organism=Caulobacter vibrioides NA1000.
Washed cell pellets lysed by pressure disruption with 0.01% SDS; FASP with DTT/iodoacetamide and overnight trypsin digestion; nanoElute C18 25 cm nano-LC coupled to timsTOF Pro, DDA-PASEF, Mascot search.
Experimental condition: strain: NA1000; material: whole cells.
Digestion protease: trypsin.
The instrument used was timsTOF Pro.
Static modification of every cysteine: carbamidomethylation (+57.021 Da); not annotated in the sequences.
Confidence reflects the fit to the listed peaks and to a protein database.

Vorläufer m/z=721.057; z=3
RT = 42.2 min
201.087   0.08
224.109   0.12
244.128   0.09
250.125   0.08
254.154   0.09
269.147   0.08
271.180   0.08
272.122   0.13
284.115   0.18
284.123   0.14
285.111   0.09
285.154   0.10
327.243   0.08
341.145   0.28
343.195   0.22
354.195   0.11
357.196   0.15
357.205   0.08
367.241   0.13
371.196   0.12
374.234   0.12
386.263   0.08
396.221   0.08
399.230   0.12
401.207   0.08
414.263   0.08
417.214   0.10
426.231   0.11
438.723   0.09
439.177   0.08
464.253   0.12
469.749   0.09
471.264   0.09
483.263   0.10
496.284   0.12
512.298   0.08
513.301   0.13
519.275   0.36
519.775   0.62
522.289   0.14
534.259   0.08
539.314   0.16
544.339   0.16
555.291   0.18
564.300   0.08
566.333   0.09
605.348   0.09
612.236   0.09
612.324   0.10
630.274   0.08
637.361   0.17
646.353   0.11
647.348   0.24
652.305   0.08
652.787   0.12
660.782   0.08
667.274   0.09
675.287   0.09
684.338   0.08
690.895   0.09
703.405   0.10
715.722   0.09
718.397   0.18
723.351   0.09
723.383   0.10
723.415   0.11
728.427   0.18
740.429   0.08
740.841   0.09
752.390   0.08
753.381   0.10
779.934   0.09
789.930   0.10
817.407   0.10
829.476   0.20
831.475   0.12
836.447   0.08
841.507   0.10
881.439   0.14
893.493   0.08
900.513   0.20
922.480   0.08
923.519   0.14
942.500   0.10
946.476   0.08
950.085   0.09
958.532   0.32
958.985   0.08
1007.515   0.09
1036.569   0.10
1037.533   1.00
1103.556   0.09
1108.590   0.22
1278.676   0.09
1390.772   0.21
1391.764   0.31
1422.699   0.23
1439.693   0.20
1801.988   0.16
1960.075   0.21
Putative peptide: AEASLINALGLAPGQ(deam)EITHVR
Reliability: 0.80
Next best: something unlisted [0.20]
Observed mass: 2160.149 Da
Identified fragments: 201.087 -> b2+, 244.128 -> a3+, 272.122 -> b3+, 284.123 -> int PGQ(deam), 341.145 -> b4-H2O+, 512.298 -> y4+, 519.275 -> y9++, 723.383 -> y14-NH3++, 752.390 -> b8-H2O+, 753.381 -> b8-NH3+, 779.934 -> y15-H2O++, 836.447 -> y16-H2O++, 893.493 -> y17-NH3++, 922.480 -> y8-H2O+, 1036.569 -> b11-NH3+, 1037.533 -> y9+, 1108.590 -> y10+, 1278.676 -> y12+, 1391.764 -> y13+